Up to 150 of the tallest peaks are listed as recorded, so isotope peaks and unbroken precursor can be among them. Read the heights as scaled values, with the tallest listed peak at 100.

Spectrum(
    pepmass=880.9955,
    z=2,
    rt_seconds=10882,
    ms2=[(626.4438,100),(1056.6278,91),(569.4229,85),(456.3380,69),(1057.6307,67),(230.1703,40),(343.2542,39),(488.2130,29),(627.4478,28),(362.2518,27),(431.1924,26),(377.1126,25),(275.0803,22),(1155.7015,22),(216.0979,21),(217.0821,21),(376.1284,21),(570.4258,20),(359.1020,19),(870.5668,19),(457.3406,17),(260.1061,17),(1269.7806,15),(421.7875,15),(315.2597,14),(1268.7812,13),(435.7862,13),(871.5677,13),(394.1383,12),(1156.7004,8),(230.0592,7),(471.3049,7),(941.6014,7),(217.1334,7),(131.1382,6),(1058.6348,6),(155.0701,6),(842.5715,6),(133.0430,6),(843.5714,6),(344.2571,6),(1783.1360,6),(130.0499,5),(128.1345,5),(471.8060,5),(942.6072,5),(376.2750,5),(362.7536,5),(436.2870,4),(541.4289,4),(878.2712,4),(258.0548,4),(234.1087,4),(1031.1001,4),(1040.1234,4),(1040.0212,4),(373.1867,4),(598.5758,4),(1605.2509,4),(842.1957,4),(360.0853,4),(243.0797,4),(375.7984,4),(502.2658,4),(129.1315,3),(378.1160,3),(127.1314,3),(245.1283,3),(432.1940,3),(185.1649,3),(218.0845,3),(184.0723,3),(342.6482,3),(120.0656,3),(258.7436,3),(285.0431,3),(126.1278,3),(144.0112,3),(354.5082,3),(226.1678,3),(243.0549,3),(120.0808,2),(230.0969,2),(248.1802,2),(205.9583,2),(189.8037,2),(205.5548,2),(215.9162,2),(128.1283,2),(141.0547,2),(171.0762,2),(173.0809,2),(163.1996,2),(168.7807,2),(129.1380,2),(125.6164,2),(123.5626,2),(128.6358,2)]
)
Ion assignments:
y1	120.0656
y2	234.1087
y3	394.1383
b1	343.2542
b2	456.3380
b3	569.4229
b4	626.4438
b6	870.5668
b7	941.6014
b8	1056.6278
b9	1155.7015
b10	1268.7812
y2-H2O	216.0979
y2-NH3	217.0821
y3-H2O	376.1284
y3-NH3	377.1126
a1	315.2597
a3	541.4289
a6	842.5715
int PF-CO	217.1334
int PF	245.1283
int VC[+57.0215]	260.1061
int C[+57.0215]N	275.0803
int GPFA	373.1867
int PFAD	431.1924
immonium F	120.0808
immonium C(cam)	133.0430
tag ion	230.1703
reporter ion	126.1278
reporter ion	127.1314
reporter ion	128.1283
reporter ion	128.1345
reporter ion	129.1315
reporter ion	129.1380
reporter ion	131.1382
y2-NH3 13C	218.0845
b1 13C	344.2571
y3-NH3 13C	378.1160
int PFAD 13C	432.1940
b2 13C	457.3406
b3 13C	570.4258
b4 13C	627.4478
a6 13C	843.5714
b6 13C	871.5677
b7 13C	942.6072
b8 13C	1057.6307
b8 13C2	1058.6348
b9 13C	1156.7004
b10 13C	1269.7806
Candidate sequences: {"[+229.1629]-ILLGPFADVLVC[+57.0215]NT": 0.99}
Theoretical neutral mass: 1759.9745 Da | Precursor error: +1.1 ppm | Explained intensity: 78% | Bonds covered: 12 of 13 | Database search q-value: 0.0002 | Protein: Protein O-linked-mannose beta-1,4-N-acetylglucosaminyltransferase 2 (POMGNT2, Q8NAT1) | Position in protein: 567-580 | Protein's organism: Homo sapiens | Measured neutral mass: 1759.976 Da

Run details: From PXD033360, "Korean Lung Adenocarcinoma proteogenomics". Organism(s): Homo sapiens. Experimental condition: material: lung tissue; clinical group: never-smoker lung adenocarcinoma without EGFR or ALK alteration; extract: tryptic peptides, high-pH reversed-phase fraction, global proteome; fraction: 4. The proteins were cleaved with trypsin. Fragmentation by HCD; spectra measured on Q Exactive.